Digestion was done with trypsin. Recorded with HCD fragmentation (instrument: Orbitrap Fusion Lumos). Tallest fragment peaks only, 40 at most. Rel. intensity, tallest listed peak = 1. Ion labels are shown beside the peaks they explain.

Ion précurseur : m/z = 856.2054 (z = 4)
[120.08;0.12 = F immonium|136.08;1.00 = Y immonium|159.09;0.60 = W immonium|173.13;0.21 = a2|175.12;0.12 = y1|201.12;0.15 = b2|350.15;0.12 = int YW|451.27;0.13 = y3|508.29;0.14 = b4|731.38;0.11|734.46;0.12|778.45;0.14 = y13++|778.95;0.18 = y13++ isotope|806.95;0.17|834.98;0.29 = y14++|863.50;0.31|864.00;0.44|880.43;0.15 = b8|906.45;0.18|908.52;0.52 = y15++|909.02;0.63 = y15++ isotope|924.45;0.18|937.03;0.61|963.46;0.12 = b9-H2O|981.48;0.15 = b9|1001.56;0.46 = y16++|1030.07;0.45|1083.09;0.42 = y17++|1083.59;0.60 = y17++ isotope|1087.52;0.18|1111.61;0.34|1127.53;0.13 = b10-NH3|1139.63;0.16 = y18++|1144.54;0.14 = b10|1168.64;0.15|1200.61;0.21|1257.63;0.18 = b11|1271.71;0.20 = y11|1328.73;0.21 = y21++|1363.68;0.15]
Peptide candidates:
#1 SLLH(cam)SNGNTYLYWFLQRPGQSPQLLIYR - 0.70